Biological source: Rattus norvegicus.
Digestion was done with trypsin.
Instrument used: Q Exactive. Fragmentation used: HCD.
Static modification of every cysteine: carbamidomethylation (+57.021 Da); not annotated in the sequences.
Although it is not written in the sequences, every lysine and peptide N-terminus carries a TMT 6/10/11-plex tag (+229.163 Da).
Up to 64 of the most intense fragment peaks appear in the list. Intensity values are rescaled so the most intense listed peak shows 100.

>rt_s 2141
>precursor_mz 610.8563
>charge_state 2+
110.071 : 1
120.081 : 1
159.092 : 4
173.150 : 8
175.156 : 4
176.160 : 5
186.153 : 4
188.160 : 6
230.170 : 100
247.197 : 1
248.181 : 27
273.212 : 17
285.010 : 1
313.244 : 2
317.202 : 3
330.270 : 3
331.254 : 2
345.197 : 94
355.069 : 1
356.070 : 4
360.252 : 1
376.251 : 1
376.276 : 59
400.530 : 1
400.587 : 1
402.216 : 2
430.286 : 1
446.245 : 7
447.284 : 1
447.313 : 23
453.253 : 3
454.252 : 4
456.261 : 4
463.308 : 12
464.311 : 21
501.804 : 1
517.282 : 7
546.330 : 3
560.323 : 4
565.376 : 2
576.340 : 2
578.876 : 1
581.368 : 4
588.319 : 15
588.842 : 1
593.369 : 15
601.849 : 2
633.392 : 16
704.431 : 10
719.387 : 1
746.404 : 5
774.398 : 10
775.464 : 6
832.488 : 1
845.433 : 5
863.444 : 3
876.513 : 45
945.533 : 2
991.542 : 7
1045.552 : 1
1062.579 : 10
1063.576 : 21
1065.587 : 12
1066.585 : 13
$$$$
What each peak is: y1 = 376.276, y2 = 447.313, y3 = 633.392, y4 = 704.431, y5 = 775.464, y6 = 876.513, b1 = 345.197, b2 = 446.245, b3 = 517.282, b4 = 588.319, b5 = 774.398, b6 = 845.433, y2-NH3 = 430.286, a1 = 317.202, a4 = 560.323, a5 = 746.404, precursor-H2O++ = 601.849, imm W = 159.092, whole tag = 230.170
Best candidate: N[Deamidated]TAAWAK, 99%
Molecular formula: C50[13C]8H91N11[15N]2O15 | Precursor mass error: +1.1 ppm | Matched intensity: 63% | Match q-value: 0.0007 | Precursor neutral mass: 1219.698 Da | Residues the ladder does not order: none